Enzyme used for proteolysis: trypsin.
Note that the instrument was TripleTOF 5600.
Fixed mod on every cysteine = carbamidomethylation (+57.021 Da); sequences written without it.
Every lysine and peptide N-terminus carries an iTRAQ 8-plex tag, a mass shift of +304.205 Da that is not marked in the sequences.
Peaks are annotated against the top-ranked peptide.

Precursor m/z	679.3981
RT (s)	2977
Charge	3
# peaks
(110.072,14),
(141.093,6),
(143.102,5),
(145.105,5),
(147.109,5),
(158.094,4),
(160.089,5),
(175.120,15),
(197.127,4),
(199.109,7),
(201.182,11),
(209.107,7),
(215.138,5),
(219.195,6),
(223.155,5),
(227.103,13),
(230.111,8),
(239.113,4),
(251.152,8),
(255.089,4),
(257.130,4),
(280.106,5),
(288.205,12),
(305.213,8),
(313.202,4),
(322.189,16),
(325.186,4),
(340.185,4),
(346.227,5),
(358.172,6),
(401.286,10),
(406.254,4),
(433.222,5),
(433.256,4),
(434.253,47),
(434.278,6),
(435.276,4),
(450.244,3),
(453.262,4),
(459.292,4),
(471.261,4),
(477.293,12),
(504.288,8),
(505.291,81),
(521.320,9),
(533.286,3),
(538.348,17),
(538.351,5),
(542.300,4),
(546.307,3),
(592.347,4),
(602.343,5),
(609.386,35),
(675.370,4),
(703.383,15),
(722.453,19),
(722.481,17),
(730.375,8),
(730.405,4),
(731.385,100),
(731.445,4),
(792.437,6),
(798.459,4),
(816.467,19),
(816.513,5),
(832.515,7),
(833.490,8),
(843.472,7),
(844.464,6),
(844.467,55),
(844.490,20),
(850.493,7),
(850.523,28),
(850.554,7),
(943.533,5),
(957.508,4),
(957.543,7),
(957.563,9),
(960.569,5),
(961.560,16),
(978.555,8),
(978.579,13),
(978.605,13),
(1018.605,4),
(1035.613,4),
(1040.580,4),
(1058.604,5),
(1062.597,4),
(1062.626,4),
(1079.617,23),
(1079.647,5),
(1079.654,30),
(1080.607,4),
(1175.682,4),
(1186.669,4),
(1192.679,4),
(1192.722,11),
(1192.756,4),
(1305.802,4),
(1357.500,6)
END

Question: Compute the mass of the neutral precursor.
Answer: Multiplying (m/z − 1.00728) by 3 gives a neutral mass of 2035.172 Da.

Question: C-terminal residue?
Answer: Arginine, i.e. R.

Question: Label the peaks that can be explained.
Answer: 731.385 is b4; 505.291 is b2; 844.467 is b5; 434.253 is b1; 609.386 is y5; 850.523 is y7; 538.348 is y4; 722.481 is y6; 322.189 is internal LAH; 961.560 is y8-NH3; 175.120 is y1; 110.072 is imm H; 227.103 is internal PE; 978.579 is y8; 477.293 is a2; 288.205 is y2; 1192.722 is y10; 401.286 is y3; 957.563 is b6; 521.320 is y4-NH3; 833.490 is y7-NH3; 305.213 is cleaved tag; 251.152 is internal HL; 199.109 is internal PE-CO; 358.172 is internal TQQ; 602.343 is b3; 223.155 is internal HL-CO; 215.138 is internal IT; 1058.604 is b7; 1079.647 is y9; 1175.682 is y10-NH3; 340.185 is internal PEL; 158.094 is y1-NH3; 197.127 is internal IT-H2O; 1186.669 is b8; 592.347 is y5-NH3; 406.254 is a1; 1040.580 is b7-H2O; 1062.597 is y9-NH3; 1305.802 is y11; 450.244 is internal QLAH

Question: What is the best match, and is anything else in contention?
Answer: EAPELITQQLAHLLR
Chance of being right: 0.99

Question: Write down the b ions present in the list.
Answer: b1, b2, b3, b4, b5, b6, b7 and b8.

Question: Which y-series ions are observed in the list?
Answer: y1, y2, y3, y4, y5, y6, y7, y8, y9, y10 and y11.

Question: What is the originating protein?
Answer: Protein prune homolog 2 (Prune2, Q52KR3), residues 155 to 169.